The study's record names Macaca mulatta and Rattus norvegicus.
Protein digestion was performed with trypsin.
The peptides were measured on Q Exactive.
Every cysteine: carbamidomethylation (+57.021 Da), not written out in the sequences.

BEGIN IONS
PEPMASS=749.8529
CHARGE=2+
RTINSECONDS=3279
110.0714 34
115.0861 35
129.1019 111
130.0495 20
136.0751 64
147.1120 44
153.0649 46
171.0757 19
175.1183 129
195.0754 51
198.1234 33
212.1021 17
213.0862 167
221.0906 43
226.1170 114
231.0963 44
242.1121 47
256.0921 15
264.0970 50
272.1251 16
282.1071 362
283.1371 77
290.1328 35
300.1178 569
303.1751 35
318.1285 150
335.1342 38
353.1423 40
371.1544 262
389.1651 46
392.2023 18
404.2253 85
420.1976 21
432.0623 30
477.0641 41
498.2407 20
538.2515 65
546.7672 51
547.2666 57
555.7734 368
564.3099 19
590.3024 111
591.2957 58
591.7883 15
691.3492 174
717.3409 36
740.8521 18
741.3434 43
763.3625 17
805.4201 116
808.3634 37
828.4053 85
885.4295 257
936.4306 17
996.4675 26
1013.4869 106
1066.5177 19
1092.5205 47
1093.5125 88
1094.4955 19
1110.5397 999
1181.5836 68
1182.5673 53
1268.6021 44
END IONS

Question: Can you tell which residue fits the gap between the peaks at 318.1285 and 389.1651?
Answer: Taking the difference yields 71.0366, in agreement with alanine (A), residue mass 71.0371.

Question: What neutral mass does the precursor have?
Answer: 1497.691 Da, which is the difference m/z − 1.00728 multiplied by 2.

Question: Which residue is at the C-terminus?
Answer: That is arginine (R).

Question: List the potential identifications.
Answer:
#1 (+42.01)-STSAPQGHTWTQR (near certain, 99%)

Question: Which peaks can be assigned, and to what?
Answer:
ion	m/z
y9	1110.5397
b3-H2O	300.1178
y9++	555.7734
b4-H2O	371.1544
y7	885.4295
y5	691.3492
b2-H2O	213.0862
b3	318.1285
y1	175.1183
PQ internal	226.1170
y4	590.3024
y8	1013.4869
y9-NH3	1093.5125
y6	828.4053
y3	404.2253
PQG internal	283.1371
y10	1181.5836
y10++	591.2957
y9-H2O++ isotope	547.2666
y9-H2O++	546.7672
y9-H2O	1092.5205
b4	389.1651
y11	1268.6021
b2	231.0963
p-NH3++	741.3434
y2	303.1751
a3	290.1328
H immonium	110.0714
PQ-CO internal	198.1234
y8-NH3	996.4675
PQGH internal	420.1976
b1	130.0495
y8-H2O++	498.2407
p-H2O++	740.8521

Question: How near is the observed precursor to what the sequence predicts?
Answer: Compared with the calculated m/z (749.8553), the error amounts to -3.2 ppm.

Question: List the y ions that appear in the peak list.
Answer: y1, y2, y3, y4, y5, y6, y7, y8, y9, y10 and y11.

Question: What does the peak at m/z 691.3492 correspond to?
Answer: The peak at m/z 691.3492 is the ion y5, which here means the last 5 residues (TWTQR), charge 1+.

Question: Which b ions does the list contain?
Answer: b1, b2, b3 and b4.